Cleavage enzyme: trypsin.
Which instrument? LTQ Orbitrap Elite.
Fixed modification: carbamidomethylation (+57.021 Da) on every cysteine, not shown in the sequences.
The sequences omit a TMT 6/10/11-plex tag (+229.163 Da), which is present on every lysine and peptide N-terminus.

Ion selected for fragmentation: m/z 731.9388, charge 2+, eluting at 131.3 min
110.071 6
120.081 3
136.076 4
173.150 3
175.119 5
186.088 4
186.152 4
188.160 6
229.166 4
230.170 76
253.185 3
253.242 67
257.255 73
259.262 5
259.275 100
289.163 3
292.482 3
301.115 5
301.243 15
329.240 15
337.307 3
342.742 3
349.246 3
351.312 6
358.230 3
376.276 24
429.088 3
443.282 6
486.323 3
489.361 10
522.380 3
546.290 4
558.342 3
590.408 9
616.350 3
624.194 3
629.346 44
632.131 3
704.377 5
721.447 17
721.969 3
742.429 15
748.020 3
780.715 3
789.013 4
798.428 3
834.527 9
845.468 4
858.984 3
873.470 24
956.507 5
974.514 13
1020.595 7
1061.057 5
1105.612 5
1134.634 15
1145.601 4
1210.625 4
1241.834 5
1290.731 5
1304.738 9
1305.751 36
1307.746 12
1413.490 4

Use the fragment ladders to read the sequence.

Given a precursor m/z of 731.9388 and a charge of 2+, the neutral mass equals 1461.863 Da.

For the y series, read from the C-terminus and start from water plus a proton (19.018):
y1 376.276: +357.258 = K(+229.16)
y2 489.361: +113.085 = L/I
y3 590.408: +101.047 = T
y4 721.447: +131.039 = M
y5 834.527: +113.080 = L/I
y(n) 1020.595: +186.068 = a gap that may be W, or A + D, or E + G (this step gives no order)
y(n) 1134.634: +114.039 = N
What remains between the final y ion and the whole peptide (MH+)? 328.24 = V with the terminal +229.16

b ions read from the N-terminal end; the starting point is a proton (1.007):
b1 329.240: +328.233 = V with the terminal +229.16
b2 443.282: +114.042 = N
b(n) 629.346: +186.064 = a gap that may be W, or A + D, or E + G (this step gives no order)
b(n) 742.429: +113.083 = L/I
b(n) 873.470: +131.041 = M
b(n) 974.514: +101.044 = T
Gap between the last b ion and the whole peptide (MH+, less water): 470.35 = a gap that may be K(+229.16) + L/I (this step gives no order)

Sequence with mass gaps: VN{186.064}LMTLK. L is written for L/I.

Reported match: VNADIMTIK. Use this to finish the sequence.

AD accounts for the 186.064 gap (calc. 186.064).
Calculated mass 1461.863 Da; observed 1461.863 Da.

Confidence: almost certain
What each peak is: tag ion 230.170 | NAD internal 301.115 | a1+ 301.243 | b1+ 329.240 | y1+ 376.276 | b2+ 443.282 | a3+ 486.323 | y2+ 489.361 | y3+ 590.408 | b4+ 629.346 | y4+ 721.447 | b5+ 742.429 | y5+ 834.527 | b6+ 873.470 | b7-H2O+ 956.507 | b7+ 974.514 | y7+ 1020.595 | y8+ 1134.634